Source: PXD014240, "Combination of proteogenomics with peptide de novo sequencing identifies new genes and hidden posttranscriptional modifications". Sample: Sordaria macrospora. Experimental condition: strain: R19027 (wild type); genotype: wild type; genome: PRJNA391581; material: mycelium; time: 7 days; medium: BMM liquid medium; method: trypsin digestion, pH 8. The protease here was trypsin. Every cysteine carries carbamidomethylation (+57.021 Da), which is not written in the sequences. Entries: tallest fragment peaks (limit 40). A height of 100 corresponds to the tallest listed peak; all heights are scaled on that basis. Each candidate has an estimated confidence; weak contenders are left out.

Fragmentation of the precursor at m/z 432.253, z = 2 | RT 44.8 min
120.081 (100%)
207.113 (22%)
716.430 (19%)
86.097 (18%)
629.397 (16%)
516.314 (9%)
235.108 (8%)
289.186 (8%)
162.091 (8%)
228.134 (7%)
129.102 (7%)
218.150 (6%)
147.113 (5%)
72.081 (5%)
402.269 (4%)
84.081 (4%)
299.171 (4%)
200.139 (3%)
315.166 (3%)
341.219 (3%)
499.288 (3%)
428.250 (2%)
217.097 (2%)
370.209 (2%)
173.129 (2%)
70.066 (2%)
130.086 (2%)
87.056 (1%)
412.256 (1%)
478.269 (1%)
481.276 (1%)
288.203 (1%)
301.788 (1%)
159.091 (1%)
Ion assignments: 147.113 (y1) | 218.150 (y2) | 289.186 (y3) | 402.269 (y4) | 516.314 (y5) | 629.397 (y6) | 716.430 (y7) | 235.108 (b2) | 129.102 (y1-H2O) | 130.086 (y1-NH3) | 200.139 (y2-H2O) | 499.288 (y5-NH3) | 217.097 (b2-H2O) | 207.113 (a2) | 228.134 (LN internal) | 299.171 (NLA internal) | 315.166 (SLN internal) | 341.219 (LNL internal) | 370.209 (NLAA internal) | 412.256 (LNLA internal) | 428.250 (SLNL internal) | 84.081 (immonium K-NH3) | 86.097 (immonium L/I) | 87.056 (immonium N) | 120.081 (immonium F)
Match: FSLNLAAK
Chance of being right: 99%
Modified residues: none; Formula: C40H66N10O11; Monoisotopic mass: 862.4913 Da; Matched intensity: 92%; Backbone bonds with an ion: 7 of 7; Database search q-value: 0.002; Source protein: Aminopeptidase (SMACR_00380, A0A8S8ZP02); Location: 341-348; Protein's organism: Sordaria macrospora; Observed mass: 862.491 Da; Order not fixed by the main ion series: none